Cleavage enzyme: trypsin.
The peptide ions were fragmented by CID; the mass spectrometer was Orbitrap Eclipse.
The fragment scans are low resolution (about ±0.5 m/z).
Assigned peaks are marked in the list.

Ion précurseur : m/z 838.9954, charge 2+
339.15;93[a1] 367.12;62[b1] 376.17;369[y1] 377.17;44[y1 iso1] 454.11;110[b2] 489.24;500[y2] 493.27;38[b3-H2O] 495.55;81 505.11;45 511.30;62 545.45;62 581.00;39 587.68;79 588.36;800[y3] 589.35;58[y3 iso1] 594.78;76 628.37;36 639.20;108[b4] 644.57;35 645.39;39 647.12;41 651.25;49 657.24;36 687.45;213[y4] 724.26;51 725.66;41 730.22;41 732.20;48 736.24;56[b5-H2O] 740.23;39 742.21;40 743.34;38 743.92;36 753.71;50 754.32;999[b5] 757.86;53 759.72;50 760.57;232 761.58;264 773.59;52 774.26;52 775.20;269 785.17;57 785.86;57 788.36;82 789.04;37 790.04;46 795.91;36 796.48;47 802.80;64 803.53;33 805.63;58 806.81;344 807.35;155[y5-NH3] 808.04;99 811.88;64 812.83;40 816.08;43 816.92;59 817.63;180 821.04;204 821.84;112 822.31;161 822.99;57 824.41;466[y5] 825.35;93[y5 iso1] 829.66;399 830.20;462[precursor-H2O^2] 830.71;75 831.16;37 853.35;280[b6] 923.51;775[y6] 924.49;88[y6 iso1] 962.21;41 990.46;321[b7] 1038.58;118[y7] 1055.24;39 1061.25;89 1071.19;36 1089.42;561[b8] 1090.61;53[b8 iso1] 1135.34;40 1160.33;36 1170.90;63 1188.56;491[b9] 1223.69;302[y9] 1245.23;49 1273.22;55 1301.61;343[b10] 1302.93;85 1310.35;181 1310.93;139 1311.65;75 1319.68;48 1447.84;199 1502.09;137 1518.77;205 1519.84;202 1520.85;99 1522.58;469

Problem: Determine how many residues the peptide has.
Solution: Peptide length = 11 residues.

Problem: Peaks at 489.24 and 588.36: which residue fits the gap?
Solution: Gap 99.12: valine (V), residue mass 99.07.

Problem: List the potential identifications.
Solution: [+229.1629]-HSGQDVHVVLK[+229.1629]
Chance of being right: 0.99